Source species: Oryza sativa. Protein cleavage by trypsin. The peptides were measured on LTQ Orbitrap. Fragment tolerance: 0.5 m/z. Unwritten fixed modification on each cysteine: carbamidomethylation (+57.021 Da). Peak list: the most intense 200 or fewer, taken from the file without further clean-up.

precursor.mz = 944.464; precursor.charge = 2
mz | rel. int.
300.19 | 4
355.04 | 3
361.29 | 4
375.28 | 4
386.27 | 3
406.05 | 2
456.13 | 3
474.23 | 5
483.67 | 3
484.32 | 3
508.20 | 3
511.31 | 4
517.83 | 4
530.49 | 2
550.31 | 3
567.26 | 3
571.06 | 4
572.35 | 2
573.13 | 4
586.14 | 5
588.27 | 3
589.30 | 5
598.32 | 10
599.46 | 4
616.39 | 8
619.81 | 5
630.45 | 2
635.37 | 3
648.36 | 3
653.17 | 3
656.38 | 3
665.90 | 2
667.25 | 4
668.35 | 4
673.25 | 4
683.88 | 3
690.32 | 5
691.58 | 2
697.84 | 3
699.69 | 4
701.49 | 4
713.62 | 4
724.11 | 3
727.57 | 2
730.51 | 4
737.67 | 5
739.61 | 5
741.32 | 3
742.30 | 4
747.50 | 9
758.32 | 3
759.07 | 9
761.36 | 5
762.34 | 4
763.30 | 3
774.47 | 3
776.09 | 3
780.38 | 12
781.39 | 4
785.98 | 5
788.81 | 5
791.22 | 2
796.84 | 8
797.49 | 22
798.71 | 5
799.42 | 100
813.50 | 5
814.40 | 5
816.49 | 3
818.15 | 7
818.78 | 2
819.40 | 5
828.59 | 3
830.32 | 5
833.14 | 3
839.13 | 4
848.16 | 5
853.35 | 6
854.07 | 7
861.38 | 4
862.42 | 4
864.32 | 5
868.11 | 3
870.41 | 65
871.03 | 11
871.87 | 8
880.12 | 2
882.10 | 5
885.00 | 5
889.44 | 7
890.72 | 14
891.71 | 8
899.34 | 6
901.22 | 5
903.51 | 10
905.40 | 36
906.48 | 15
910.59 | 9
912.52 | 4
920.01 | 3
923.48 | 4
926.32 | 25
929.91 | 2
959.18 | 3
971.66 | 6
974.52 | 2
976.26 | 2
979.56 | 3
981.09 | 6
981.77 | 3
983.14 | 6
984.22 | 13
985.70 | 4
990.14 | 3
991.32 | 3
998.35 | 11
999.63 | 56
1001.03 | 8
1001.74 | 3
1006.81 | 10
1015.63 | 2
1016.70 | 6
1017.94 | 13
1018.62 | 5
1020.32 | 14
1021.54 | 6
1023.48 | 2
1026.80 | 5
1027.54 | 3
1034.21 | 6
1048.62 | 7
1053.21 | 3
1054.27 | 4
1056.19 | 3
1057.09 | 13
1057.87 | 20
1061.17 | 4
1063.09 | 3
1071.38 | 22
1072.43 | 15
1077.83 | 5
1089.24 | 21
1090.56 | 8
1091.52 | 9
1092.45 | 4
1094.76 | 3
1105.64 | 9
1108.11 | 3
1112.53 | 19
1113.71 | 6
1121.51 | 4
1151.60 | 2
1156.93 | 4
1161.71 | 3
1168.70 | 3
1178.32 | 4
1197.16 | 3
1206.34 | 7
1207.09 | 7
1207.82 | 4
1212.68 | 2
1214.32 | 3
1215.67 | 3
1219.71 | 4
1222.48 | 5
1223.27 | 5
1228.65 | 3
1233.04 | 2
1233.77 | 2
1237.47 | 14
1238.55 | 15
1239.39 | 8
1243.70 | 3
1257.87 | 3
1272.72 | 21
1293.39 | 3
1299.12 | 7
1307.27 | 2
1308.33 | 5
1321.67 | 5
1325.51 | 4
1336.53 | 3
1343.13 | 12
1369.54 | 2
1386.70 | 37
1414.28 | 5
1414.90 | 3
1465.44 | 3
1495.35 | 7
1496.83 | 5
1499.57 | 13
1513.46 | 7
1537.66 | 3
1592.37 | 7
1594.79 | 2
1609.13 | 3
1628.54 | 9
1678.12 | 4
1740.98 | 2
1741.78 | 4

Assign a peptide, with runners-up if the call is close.
EGMALNCLEAPLDVDIK
Confidence in the match: firm, 99%
Lower-ranked matches: -

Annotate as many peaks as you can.
799.42  y7
870.41  y8
999.63  y9
1386.70  y12
1071.38  b10-H2O
1089.24  b10
1272.72  y11
1112.53  y10
1499.57  y13
598.32  b6-H2O
759.07  b7-NH3
1628.54  b15
889.44  b8
1113.71  y10 M+1
589.30  y5
375.28  y3
599.46  b6-H2O M+1